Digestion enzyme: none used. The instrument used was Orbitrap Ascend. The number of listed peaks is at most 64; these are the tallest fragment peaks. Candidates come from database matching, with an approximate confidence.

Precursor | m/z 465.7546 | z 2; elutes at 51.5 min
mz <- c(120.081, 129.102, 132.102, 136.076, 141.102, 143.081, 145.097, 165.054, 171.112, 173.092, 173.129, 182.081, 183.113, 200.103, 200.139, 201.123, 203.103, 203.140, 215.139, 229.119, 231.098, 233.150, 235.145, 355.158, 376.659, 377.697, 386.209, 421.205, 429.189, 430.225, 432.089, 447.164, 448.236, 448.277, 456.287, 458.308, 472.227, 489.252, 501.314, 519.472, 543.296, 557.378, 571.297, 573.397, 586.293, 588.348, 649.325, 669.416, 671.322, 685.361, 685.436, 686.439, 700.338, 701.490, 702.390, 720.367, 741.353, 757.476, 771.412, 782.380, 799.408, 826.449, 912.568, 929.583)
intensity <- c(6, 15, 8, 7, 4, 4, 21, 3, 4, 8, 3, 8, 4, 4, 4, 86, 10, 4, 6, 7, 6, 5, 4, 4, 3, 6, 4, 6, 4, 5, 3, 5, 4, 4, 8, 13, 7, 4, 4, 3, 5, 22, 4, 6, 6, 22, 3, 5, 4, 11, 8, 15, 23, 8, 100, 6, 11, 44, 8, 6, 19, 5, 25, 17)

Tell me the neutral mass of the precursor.
From (m/z − 1.00728) × 2 we get 929.495 Da.

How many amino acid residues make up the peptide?
The peptide is 8 residues long.

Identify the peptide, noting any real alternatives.
DLNSRNVL
Certainty: 0.99

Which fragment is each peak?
{"y1+": 132.10, "a2+": 201.12, "b2+": 229.12, "internal NSRN": 472.23, "y4+": 501.31, "b5+": 586.29, "y5+": 588.35, "y6-NH3+": 685.36, "b6+": 700.34, "y6+": 702.39, "a7+": 771.41, "b7-NH3+": 782.38, "b7+": 799.41}